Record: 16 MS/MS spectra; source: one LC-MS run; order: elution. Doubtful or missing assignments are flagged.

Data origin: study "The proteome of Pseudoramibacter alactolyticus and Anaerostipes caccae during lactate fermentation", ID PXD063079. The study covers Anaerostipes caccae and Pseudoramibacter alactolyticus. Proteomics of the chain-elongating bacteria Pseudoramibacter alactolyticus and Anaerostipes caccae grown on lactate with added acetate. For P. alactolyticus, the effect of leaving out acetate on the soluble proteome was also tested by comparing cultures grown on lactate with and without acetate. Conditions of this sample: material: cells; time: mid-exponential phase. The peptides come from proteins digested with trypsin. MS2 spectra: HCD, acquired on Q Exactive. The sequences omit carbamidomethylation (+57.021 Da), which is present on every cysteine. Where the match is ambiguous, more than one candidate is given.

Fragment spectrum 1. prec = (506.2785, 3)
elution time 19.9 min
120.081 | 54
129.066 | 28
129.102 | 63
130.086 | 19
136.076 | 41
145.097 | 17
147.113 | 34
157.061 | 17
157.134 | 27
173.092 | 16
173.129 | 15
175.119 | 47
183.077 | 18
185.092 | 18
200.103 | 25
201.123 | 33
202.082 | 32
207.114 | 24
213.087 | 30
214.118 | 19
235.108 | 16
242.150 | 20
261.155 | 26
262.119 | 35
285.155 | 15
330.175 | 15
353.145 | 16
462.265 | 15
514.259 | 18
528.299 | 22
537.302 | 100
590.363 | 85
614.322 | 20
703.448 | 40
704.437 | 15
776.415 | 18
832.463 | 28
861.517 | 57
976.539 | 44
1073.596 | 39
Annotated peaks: 537.30 is y10++ | 590.36 is y5 | 861.52 is y8 | 175.12 is y1 | 976.54 is y9 | 703.45 is y6 | 1073.60 is y10 | 129.07 is b2 | 528.30 is y10-H2O++ | 242.15 is b3
Match: GAISNPDGTISSIKR isolated at M+1
Probability correct: 99%

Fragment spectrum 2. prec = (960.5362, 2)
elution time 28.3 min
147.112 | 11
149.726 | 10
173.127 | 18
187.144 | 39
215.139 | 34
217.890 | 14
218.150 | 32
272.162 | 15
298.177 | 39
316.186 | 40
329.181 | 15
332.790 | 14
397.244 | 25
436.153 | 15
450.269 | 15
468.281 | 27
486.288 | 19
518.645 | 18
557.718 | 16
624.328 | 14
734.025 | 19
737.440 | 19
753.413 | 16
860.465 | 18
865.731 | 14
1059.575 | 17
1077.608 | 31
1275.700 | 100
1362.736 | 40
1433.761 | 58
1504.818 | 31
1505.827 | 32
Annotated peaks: 1275.70 is y12 | 1433.76 is y14 | 316.19 is b3 | 1362.74 is y13 | 187.14 is a2 | 298.18 is b3-H2O | 215.14 is b2 | 1505.83 is y15 isotope | 218.15 is y2 | 1504.82 is y15 | 1077.61 is y10 | 468.28 is b5-H2O | 397.24 is b4-H2O | 486.29 is b5 | 1059.58 is y10-H2O | 329.18 is y3-NH3 | 272.16 is int(TVA) | 147.11 is y1
Match: TITVAASPTPHAEILAQAK isolated at M+1
Probability correct: 99%

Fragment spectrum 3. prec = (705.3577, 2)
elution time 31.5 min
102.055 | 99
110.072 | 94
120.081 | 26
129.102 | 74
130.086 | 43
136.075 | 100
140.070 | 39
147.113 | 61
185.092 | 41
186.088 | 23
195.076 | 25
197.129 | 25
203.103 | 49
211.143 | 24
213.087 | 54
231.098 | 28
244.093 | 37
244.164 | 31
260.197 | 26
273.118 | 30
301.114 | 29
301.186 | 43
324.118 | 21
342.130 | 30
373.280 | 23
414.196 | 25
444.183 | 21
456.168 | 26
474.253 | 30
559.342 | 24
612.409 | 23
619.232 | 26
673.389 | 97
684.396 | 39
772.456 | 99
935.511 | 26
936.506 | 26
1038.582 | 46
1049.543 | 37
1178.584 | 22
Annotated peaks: 136.08 is imm(Y) | 772.46 is y7 | 102.06 is a1 | 673.39 is y6 | 129.10 is y1-H2O | 147.11 is y1 | 213.09 is b2-H2O | 203.10 is a2 | 130.09 is y1-NH3 | 244.09 is int(EN) | 342.13 is b3-H2O | 301.11 is int(NAD) | 231.10 is b2 | 456.17 is b4-H2O | 936.51 is y8 isotope | 935.51 is y8 | 619.23 is b5-H2O | 260.20 is y2 | 414.20 is int(NADL) | 559.34 is y5 | 373.28 is y3 | 186.09 is int(NA)
Match: ETENYVNADLLK isolated at M+1
Probability correct: 99%

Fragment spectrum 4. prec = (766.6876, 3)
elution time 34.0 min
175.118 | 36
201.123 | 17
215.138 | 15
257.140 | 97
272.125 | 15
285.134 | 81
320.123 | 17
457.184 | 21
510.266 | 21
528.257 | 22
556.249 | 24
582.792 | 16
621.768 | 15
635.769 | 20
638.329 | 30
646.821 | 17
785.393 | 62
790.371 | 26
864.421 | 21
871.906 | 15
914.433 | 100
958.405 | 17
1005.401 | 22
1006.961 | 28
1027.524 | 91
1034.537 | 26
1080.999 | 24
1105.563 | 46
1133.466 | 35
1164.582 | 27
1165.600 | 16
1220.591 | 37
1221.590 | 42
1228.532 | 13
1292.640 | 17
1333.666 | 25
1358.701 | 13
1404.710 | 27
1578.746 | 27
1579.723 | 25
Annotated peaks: 914.43 is y7 | 257.14 is a2 | 1027.52 is y8 | 285.13 is b2 | 785.39 is y6 | 1221.59 is y10 | 175.12 is y1 | 1133.47 is b11 | 638.33 is y5 | 1006.96 is y18++ | 1164.58 is y9 | 1578.75 is y14 | 556.25 is b5 | 1005.40 is b9 | 528.26 is a5 | 510.27 is y4 | 457.18 is b4 | 635.77 is b12++ | 320.12 is int(FGD) | 646.82 is y11++ | 1292.64 is y11 | 582.79 is y9++ | 272.13 is int(GDV)
Match: HFGDVYGNDAGHLEFQYTAR isolated at M+1
Probability correct: 99%

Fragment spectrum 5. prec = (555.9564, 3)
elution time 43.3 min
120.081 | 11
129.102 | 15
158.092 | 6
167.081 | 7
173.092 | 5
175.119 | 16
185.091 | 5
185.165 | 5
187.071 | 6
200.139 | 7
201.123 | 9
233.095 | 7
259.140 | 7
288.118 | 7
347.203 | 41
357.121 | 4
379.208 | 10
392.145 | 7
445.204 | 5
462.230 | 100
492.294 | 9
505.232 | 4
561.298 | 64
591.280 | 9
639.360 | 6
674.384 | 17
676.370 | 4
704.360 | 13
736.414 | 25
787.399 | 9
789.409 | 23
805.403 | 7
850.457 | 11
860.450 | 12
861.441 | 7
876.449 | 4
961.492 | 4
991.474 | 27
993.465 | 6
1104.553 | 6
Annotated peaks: 462.23 is b4 | 561.30 is y5 | 347.20 is b3 | 991.47 is b9 | 789.41 is y7 | 674.38 is y6 | 175.12 is y1 | 704.36 is b6 | 860.45 is y8 | 120.08 is imm(F) | 787.40 is b7-H2O | 591.28 is b5 | 200.14 is b2 | 392.15 is int(FDE) | 288.12 is int(TAD) | 805.40 is b7 | 259.14 is y2-NH3 | 187.07 is int(AD) | 158.09 is y1-NH3 | 1104.55 is b10 | 173.09 is int(TA) | 445.20 is b4-NH3 | 676.37 is a6 | 876.45 is b8 | 505.23 is int(FDEL) | 961.49 is y9
Match: AKFDELTADLVDATR isolated at M+1
Probability correct: 98%

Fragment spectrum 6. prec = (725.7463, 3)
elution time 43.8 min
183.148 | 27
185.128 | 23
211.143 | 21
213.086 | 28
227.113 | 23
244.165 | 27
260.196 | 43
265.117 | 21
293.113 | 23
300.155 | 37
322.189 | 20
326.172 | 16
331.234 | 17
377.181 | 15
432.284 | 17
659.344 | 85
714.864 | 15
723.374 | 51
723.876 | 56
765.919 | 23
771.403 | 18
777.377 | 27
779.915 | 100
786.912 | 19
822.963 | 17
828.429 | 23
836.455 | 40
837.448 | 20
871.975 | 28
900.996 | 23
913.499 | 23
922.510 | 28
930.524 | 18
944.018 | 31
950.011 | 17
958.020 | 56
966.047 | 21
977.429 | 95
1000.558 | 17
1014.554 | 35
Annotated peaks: 779.92 is b13++ | 659.34 is b11++ | 958.02 is b17++ | 723.88 is b12++ isotope | 723.37 is b12++ | 260.20 is y2 | 836.46 is b14++ | 1014.55 is b18++ | 871.98 is b15++ | 183.15 is int(PL-CO) | 828.43 is b7-NH3 | 185.13 is int(IA) | 913.50 is b16-H2O++ | 227.11 is b2-NH3 | 966.05 is y17++ | 211.14 is int(PL) | 771.40 is b13-NH3++ | 331.23 is y3 | 432.28 is y4 | 714.86 is b12-NH3++
Match: SRPNRPHPLFDQLIATALK isolated at M+1
Probability correct: 99%

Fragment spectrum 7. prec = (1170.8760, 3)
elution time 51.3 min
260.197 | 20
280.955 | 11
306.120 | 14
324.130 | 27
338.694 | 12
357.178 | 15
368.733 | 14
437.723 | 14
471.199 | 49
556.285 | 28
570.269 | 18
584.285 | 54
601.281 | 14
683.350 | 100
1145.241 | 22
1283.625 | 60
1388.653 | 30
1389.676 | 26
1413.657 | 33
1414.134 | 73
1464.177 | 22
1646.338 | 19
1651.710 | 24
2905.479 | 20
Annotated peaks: 683.35 is b6 | 584.29 is b5 | 471.20 is b4 | 1388.65 is y11 | 556.29 is a5 | 324.13 is b3 | 260.20 is y2 | 306.12 is b3-H2O
Match: HADFIVPNITEACFMTGTDYRETTDEAYIK isolated at M+2
Probability correct: 50%
Competing matches: HADFIVPN(deam)ITEACFMTGTDYRETTDEAYIK isolated at M+1 [10%]; something unlisted [40%]
Deamidation and a 13C precursor both add about 1 Da.

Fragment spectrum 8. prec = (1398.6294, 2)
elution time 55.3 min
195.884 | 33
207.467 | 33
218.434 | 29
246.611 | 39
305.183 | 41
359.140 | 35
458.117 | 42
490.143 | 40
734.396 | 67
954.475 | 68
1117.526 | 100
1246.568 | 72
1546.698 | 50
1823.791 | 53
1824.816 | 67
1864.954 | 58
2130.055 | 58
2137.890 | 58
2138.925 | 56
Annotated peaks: 1117.53 is y10 | 1246.57 is y11 | 954.48 is y9 | 734.40 is y7 | 1546.70 is y14 | 305.18 is y3
Match: GQGPTFAN(deam)SLFEDNAEYGYGMLQGTK
Probability correct: 25%
Competing matches: GQGPTFANSLFEDN(deam)AEYGYGMLQGTK [20%]; GQ(deam)GPTFANSLFEDNAEYGYGMLQGTK [5%]; GQGPTFANSLFEDNAEYGYGMLQGTK isolated at M+1 [5%]; something unlisted [45%]
Deamidation and a 13C precursor both add about 1 Da.

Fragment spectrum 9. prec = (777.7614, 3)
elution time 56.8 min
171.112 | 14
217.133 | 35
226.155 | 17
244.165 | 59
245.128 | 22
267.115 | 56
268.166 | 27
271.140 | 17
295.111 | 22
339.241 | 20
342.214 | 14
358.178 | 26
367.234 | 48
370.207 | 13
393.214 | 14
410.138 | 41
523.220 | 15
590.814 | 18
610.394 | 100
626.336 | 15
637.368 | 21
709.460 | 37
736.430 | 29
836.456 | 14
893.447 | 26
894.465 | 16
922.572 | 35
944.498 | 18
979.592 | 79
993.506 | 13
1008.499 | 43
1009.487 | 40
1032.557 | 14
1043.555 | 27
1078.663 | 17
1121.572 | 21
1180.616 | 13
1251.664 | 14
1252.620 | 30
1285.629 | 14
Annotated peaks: 610.39 is y6 | 979.59 is y11 | 244.17 is y2 | 267.12 is a2 | 367.23 is int(VPGL) | 410.14 is b3 | 709.46 is y7 | 217.13 is int(PF-CO) | 922.57 is y10 | 1252.62 is b10 | 268.17 is int(PGL) | 358.18 is int(PM(ox)L) | 295.11 is b2 | 245.13 is int(PF) | 339.24 is int(IKP) | 1078.66 is y12 | 271.14 is int(VGGG) | 226.16 is y2-H2O | 523.22 is b4 | 171.11 is int(GL)
Match: MYDIKPM(ox)LPFVGGGVVPGLVPK isolated at M+1
Probability correct: 85%
Competing matches: MYDIKP(ox)MLPFVGGGVVPGLVPK isolated at M+1 [5%]
The doubt is over which residue is modified.

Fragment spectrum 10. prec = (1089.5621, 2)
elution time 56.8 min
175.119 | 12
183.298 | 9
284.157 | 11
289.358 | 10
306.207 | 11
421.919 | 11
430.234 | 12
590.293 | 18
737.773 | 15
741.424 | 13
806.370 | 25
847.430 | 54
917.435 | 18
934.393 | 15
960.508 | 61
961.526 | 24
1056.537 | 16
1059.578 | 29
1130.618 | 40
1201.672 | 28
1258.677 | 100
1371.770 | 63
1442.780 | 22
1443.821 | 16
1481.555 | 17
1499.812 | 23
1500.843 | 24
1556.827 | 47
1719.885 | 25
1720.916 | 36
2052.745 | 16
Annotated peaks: 1258.68 is y14 | 1371.77 is y15 | 960.51 is y10 | 847.43 is y9 | 1556.83 is y18 | 1130.62 is y12 | 1059.58 is y11 | 1201.67 is y13 | 1719.89 is y19 | 806.37 is b9 | 1499.81 is y17 | 1442.78 is y16 | 590.29 is y6 | 175.12 is y1
Match: IAGSEYGGALGAAVLGSLAAGSER isolated at M+1
Probability correct: 99%

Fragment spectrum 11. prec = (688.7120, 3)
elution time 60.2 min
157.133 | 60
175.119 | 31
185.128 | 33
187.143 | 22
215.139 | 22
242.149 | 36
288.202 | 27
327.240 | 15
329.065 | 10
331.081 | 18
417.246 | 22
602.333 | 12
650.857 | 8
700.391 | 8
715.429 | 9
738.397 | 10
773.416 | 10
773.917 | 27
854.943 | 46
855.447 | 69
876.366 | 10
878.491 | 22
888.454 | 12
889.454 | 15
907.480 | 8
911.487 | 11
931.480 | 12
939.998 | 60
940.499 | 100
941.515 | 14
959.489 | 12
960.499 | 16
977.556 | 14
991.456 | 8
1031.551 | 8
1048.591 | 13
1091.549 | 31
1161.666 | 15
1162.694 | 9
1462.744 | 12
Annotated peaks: 940.50 is y16++ isotope | 855.45 is y14++ isotope | 157.13 is a2 | 940.00 is y16++ | 854.94 is y14++ | 242.15 is b3 | 185.13 is b2 | 175.12 is y1 | 1091.55 is y9 | 288.20 is y2 | 773.92 is y13++ isotope | 417.25 is y3 | 888.45 is b16++ | 931.48 is y16-NH3++ | 911.49 is y15++ | 773.42 is y13++
Match: ALGLYANLRPAMLFDELR isolated at M+1
Probability correct: 90%

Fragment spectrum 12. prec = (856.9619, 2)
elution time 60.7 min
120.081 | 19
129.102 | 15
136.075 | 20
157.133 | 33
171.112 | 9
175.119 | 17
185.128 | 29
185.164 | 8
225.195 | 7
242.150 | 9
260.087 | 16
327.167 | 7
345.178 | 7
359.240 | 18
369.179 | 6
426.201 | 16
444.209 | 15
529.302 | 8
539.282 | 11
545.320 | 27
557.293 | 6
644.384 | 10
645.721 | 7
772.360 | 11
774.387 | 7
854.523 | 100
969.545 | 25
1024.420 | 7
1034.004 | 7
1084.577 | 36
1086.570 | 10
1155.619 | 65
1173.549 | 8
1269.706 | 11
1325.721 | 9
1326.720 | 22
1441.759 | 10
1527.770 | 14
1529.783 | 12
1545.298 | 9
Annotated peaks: 854.52 is y7 | 1155.62 is y10 | 1084.58 is y9 | 157.13 is a2 | 185.13 is b2 | 545.32 is y4 | 969.55 is y8 | 1326.72 is y12 isotope | 359.24 is y3 | 175.12 is y1 | 426.20 is b5-H2O | 260.09 is int(SDG) | 444.21 is b5 | 1527.77 is y14 | 539.28 is b6-H2O | 644.38 is y5 | 1325.72 is y12 | 171.11 is int(GL) | 242.15 is int(GLA) | 369.18 is b4-H2O | 557.29 is b6
Match: ALSDGLADDPLVWALR isolated at M+1
Probability correct: 99%

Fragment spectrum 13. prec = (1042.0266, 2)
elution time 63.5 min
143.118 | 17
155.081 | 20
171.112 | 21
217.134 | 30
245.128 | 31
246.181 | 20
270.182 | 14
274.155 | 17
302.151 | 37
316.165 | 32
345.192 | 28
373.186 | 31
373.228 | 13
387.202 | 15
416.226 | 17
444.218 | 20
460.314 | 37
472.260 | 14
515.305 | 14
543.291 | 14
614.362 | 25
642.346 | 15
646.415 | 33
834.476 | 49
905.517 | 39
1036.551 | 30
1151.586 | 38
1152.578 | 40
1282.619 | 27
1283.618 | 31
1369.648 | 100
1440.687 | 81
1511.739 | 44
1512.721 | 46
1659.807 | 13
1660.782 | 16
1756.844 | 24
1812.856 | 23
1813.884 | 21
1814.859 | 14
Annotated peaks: 1369.65 is y13 | 1440.69 is y14 | 834.48 is y8 | 1511.74 is y15 | 905.52 is y9 | 1151.59 is y11 | 460.31 is y4 | 302.15 is int(GPF) | 646.42 is y6 | 316.17 is int(PFA) | 245.13 is int(PF) | 1283.62 is y12 isotope | 373.19 is int(GPFA) | 1036.55 is y10 | 217.13 is int(PF-CO) | 1282.62 is y12 | 1812.86 is y18 | 171.11 is b2 | 246.18 is y2 | 155.08 is int(GP) | 143.12 is a2 | 387.20 is int(PFAA) | 270.18 is b3
Match: GLVGPFAASMDMAGMSVTLVK isolated at M+1
Probability correct: 99%

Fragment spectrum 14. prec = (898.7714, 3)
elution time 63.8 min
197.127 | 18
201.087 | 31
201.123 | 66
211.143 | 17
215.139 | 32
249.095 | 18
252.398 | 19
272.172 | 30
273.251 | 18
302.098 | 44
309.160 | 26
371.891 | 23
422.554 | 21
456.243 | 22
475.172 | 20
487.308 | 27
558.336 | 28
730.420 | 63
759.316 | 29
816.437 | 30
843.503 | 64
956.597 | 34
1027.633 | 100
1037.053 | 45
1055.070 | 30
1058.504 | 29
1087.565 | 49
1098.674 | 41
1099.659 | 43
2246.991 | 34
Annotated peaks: 1027.63 is y10 | 843.50 is y8 | 730.42 is y7 | 1087.57 is y20++ | 1037.05 is y19++ | 302.10 is b3 | 1098.67 is y11 | 956.60 is y9 | 215.14 is int(LT) | 201.09 is int(EA) | 558.34 is y5 | 487.31 is y4 | 197.13 is int(LT-H2O)
Match: GDEAM(ox)TFQ(deam)DLAFDHAAILTAALAQR isolated at M+1
Probability correct: 90%

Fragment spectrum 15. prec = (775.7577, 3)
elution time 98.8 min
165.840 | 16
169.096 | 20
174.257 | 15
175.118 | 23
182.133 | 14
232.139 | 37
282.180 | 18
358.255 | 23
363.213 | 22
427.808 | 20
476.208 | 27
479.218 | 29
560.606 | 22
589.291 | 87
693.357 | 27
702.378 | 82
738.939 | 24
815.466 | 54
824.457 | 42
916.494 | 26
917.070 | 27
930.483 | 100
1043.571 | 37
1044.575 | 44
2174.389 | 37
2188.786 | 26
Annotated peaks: 930.48 is y8 | 589.29 is y5 | 702.38 is y6 | 815.47 is y7 | 1044.58 is y9 isotope | 824.46 is b9 | 232.14 is y2 | 1043.57 is y9 | 476.21 is y4 | 175.12 is y1 | 169.10 is int(PA) | 282.18 is b3
Match: AIPAVEAATALCLLDLILEDGR isolated at M+1
Probability correct: 90%

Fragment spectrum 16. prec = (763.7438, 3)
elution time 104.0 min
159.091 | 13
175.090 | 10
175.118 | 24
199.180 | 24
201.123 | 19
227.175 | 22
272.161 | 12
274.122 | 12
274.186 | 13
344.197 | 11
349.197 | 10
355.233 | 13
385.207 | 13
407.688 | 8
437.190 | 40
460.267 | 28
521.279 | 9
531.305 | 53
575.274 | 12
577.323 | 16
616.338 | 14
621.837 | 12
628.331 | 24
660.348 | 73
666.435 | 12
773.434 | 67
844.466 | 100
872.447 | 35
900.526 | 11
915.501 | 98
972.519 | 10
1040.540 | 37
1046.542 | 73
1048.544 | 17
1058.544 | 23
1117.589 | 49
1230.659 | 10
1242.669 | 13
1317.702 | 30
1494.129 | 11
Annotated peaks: 844.47 is y7 | 915.50 is y8 | 1046.54 is y9 | 660.35 is y5 | 773.43 is y6 | 531.31 is y4 | 1117.59 is y10 | 1040.54 is b10-H2O | 872.45 is b8 | 1317.70 is y12 | 460.27 is y3 | 175.12 is y1 | 628.33 is b6 | 199.18 is a2 | 1058.54 is b10 | 227.18 is b2 | 201.12 is int(SL) | 355.23 is b3 | 274.19 is y2 | 385.21 is int(AAIE) | 1242.67 is b12 | 159.09 is imm(W) | 274.12 is int(AMA) | 272.16 is int(SLA) | 344.20 is int(PFV) | 1230.66 is y11
Match: LLQTGDPFVSLAMAAIEAWVR isolated at M+1
Probability correct: 99%